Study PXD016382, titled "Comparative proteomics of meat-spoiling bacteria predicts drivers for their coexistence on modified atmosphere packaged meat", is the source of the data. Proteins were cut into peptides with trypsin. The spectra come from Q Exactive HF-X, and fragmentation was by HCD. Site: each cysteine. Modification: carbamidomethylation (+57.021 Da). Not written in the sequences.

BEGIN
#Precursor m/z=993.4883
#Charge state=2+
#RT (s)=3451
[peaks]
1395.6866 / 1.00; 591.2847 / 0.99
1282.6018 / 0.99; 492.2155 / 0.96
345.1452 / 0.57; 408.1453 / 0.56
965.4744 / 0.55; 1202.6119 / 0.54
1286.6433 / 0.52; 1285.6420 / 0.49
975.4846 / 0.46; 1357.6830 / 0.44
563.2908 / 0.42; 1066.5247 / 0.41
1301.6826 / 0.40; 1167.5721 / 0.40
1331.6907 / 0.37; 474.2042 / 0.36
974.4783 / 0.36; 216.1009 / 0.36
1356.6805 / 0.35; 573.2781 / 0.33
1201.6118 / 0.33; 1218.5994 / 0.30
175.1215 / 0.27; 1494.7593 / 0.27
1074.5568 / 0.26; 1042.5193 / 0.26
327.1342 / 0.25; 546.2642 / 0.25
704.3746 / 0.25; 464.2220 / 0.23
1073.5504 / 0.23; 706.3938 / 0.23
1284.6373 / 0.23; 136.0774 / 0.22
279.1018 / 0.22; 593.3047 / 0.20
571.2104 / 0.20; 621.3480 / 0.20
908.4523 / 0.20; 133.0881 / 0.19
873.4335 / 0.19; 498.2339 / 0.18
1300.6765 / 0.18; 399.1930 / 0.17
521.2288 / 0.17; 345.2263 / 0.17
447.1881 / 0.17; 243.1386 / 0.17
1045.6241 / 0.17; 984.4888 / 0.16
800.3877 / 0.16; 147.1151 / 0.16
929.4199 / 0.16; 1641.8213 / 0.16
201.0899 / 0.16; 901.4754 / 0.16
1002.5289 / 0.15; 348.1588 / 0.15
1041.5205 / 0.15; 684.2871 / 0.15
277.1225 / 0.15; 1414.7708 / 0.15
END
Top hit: SGAEFVIDTTGSDLM(ox)DALK
Assignment confidence: 99%
Formula: C84H136N20O33S
Monoisotopic mass: 1984.9299 Da
Backbone bonds with an ion: 12 of 18
Taxon: Carnobacterium divergens
Order not fixed by the main ion series: S1-A3, S12-D13, M15-L18
Fragment annotation: {"147.12": "y1", "201.09": "internal AE", "216.10": "b3", "277.12": "internal EF", "327.13": "b4-H2O", "345.15": "b4", "348.16": "internal AEF", "464.22": "a5", "474.20": "b5-H2O", "492.22": "b5", "563.29": "a6", "573.28": "b6-H2O", "591.28": "b6", "593.30": "y5", "704.37": "b7", "706.39": "y6", "901.48": "y9-CH4SO", "908.45": "y8", "965.47": "y9", "984.49": "prec-H2O(2+)", "1002.53": "y10-CH4SO", "1066.52": "y10", "1167.57": "y11", "1218.60": "y12-CH4SO", "1282.60": "y12", "1331.69": "y13-CH4SO", "1395.69": "y13", "1494.76": "y14", "1641.82": "y15"}